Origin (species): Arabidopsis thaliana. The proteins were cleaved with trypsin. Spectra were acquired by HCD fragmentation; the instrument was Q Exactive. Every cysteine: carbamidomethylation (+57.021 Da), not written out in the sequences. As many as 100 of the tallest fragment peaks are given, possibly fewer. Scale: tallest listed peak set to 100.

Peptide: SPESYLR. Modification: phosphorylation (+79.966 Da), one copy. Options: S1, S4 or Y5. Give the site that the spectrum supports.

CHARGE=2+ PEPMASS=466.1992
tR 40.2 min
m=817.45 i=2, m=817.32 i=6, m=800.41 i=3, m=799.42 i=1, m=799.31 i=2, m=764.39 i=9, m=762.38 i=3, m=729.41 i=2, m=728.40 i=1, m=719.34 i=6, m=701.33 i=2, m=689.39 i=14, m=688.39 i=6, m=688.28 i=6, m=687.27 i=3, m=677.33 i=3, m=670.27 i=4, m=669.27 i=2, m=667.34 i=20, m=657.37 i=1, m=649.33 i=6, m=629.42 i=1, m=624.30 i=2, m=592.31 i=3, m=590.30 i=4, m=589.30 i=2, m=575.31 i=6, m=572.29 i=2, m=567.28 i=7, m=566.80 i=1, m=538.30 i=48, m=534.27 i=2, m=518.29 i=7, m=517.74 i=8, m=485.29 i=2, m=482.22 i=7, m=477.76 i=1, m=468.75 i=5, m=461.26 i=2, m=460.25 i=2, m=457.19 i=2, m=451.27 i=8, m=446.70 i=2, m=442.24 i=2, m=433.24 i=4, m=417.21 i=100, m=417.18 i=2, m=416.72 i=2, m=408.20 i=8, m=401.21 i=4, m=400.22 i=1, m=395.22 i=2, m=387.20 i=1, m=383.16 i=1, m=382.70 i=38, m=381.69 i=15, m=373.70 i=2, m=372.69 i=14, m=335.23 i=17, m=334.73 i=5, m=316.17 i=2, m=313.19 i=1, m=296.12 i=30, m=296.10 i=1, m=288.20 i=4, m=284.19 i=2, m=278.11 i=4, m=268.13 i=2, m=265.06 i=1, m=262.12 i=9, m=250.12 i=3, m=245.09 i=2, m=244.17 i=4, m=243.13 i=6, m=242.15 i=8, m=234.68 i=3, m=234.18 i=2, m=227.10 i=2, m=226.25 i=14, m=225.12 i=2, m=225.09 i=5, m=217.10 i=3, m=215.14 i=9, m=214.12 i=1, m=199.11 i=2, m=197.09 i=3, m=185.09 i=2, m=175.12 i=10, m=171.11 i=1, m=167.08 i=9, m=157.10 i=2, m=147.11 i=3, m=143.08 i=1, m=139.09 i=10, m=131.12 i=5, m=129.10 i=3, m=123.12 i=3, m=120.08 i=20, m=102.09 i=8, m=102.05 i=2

S1 is the modified position, so the peptide reads S[Phospho]PESYLR. S1, not S4, is consistent with y6 2+ at 382.70, y4 at 538.30 and y5 at 667.34. Localization to S1 is in line with y6 2+ at 382.70, y4 at 538.30 and y5 at 667.34; localization to Y5 is not.

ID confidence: 99%
Fragment assignments:
m/z 175.12: y1
m/z 288.20: y2
m/z 451.27: y3
m/z 538.30: y4
m/z 667.34: y5
m/z 764.39: y6
m/z 382.70: y6 2+
m/z 265.06: b2
m/z 649.33: y5-H2O
m/z 373.70: y6-H2O 2+
m/z 167.08: b2-H3PO4
m/z 296.12: b3-H3PO4
m/z 383.16: b4-H3PO4
m/z 417.21: prec-H3PO4 2+
m/z 457.19: prec-H2O 2+
m/z 199.11: int(PE-CO)
m/z 227.10: int(PE)
m/z 102.05: imm. E